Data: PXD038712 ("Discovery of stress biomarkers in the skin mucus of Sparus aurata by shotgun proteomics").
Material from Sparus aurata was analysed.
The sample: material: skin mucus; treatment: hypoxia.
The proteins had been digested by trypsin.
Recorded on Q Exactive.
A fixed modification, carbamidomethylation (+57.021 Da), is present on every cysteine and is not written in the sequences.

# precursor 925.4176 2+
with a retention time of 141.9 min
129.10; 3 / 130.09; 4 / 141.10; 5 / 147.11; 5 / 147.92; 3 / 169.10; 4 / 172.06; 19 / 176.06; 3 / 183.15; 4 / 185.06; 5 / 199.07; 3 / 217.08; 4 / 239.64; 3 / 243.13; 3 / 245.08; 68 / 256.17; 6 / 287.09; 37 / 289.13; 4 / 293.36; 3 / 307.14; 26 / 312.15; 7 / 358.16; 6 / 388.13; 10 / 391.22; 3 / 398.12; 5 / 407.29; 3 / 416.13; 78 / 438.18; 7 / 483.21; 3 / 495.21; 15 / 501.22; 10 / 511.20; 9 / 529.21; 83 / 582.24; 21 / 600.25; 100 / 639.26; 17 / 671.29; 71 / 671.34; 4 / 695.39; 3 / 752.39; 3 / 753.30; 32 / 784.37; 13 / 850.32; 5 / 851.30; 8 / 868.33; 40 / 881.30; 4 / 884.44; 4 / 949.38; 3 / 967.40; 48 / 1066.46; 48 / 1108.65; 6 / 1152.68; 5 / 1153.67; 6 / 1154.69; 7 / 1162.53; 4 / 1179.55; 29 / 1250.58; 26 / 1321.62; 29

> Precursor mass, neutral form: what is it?
Neutral mass = 2 × (m/z − 1.00728) = 1848.821 Da.

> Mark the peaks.
147.11: y1 +K, 307.14: y2 +C, 438.18: y3 +M, 495.21: y4 +G, 582.24: y5 +S, 639.26: y6 +G, 753.30: y7 +N, 868.33: y8 +D, 967.40: y9 +V, 1066.46: y10 +V, 1179.55: y11 +L, 1250.58: y12 +A, 1321.62: y13 +A, 172.06: b1 +(+42.01)-E, 287.09: b2 +D, 416.13: b3 +E, 529.21: b4 +I, 600.25: b5 +A, 671.29: b6 +A, 784.37: b7 +L, 129.10: y1-H2O, 130.09: y1-NH3, 289.13: y2-H2O, 850.32: y8-H2O, 851.30: y8-NH3, 949.38: y9-H2O, 398.12: b3-H2O, 511.20: b4-H2O, 388.13: a3, 501.22: a4, 217.08: int. DE-CO, 243.13: int. EI, 245.08: int. DE, 256.17: int. IAA, 358.16: int. DEI

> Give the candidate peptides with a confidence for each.
(+42.01)-EDEIAALVVDNGSGMCK
Confidence: 99%
Other possibilities: n/a

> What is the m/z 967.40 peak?
What appears at m/z 967.40 is y9, namely the last 9 residues (VDNGSGMCK), charge 1+.

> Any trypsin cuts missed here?
There are none.

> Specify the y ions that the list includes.
y1, y2, y3, y4, y5, y6, y7, y8, y9, y10, y11, y12 and y13.